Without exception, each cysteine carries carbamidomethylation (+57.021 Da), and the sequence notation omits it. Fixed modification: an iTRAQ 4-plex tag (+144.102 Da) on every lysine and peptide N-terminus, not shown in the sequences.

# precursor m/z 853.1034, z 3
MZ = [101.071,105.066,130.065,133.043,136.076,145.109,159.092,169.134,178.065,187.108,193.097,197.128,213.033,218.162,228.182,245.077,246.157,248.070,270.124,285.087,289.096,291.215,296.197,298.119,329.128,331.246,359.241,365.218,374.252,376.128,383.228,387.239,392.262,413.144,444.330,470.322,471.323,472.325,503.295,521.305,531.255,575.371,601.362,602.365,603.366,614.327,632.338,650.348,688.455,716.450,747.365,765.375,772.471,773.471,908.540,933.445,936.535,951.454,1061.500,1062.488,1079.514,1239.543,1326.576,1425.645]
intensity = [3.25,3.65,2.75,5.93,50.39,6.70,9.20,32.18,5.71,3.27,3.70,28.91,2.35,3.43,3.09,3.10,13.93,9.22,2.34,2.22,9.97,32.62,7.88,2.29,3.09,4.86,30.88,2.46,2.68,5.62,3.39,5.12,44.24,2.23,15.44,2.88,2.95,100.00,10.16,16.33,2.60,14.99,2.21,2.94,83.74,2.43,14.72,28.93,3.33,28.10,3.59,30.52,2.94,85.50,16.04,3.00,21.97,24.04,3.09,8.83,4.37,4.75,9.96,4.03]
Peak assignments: 291.215 (y_1), 392.262 (y_2), 521.305 (y_3), 650.348 (y_4), 765.375 (y_5), 951.454 (y_6), 1079.514 (y_7), 1239.543 (y_8), 1326.576 (y_9), 1425.645 (y_10), 246.157 (b_1), 359.241 (b_2), 472.325 (b_3), 603.366 (b_4), 716.450 (b_5), 773.471 (b_6), 936.535 (b_7), 374.252 (y_2-H2O), 503.295 (y_3-H2O), 632.338 (y_4-H2O), 747.365 (y_5-H2O), 933.445 (y_6-H2O), 1061.500 (y_7-H2O), 1062.488 (y_7-NH3), 531.255 (y_7-H2O++), 218.162 (a_1), 331.246 (a_2), 444.330 (a_3), 575.371 (a_4), 688.455 (a_5), 908.540 (a_7), 169.134 (int PV-CO), 187.108 (int VS), 197.128 (int PV), 245.077 (int DE), 248.070 (int SC), 289.096 (int CQ), 296.197 (int PVV), 376.128 (int SCQ), 383.228 (int PVVS), 101.071 (imm(Q)), 133.043 (imm(C(cam))), 136.076 (imm(Y)), 159.092 (imm(W)), 145.109 (intact tag)
Proposed peptide: TILMIGYPVVSCQWDEETK, secure, 99%
Modifications: only the fixed ones
Formula: C109[13C]6H181N25[15N]2O34S2
Precursor error: +1.4 ppm
Matched intensity: 94%
Protein match: Inactive ribonuclease-like protein 9 (Rnase9, P60154)
Position in protein: 152-170
Species: Mus musculus
Order taken from the database: P8-V9

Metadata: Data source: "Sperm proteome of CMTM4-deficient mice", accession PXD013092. Source species: Mus musculus. Experimental condition: material: sperm; itraq mix: Cmtm4 knockout and wild type. Protease used: trypsin. For these measurements the instrument was Q Exactive.